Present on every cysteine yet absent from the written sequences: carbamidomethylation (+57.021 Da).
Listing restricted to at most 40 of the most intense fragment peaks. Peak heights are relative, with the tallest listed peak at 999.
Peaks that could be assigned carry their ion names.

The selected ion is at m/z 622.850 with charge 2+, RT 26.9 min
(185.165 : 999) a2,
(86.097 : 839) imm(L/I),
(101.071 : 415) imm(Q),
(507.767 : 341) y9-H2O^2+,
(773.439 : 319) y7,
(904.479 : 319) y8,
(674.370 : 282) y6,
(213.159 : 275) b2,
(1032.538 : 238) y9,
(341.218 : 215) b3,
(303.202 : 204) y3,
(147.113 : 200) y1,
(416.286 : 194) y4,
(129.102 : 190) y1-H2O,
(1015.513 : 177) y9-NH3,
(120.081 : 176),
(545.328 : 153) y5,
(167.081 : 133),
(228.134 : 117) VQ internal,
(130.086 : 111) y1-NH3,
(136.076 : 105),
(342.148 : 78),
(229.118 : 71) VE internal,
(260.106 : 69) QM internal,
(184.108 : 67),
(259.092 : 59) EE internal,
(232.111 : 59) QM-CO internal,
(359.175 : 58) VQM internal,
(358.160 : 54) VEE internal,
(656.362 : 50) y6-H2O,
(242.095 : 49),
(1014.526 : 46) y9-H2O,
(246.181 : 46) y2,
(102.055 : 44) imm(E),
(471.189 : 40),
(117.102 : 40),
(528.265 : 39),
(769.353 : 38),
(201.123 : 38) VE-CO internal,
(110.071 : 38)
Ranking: {"LVQMVEELGVK": 0.99}
Modifications: none
Calculated mass: 1243.6846 Da
Backbone bonds with an ion: 9 of 10
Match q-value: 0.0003
Source protein: Glycosyl transferase group 1 (Cthe_3114, A3DK30)
Protein positions: 247-257
Order not shown by the fragments: L1-V2

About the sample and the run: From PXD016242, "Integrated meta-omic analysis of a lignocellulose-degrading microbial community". The sample: organism: SEM1b microbial consortium (Ruminiclostridium thermocellum, Coprothermobacter proteolyticus, Methanothermobacter thermautotrophicus and others); material: cells from culture; medium: spruce cellulose medium; time: 13 h. Digestion protease: trypsin. Spectra from Q Exactive, fragmentation method HCD.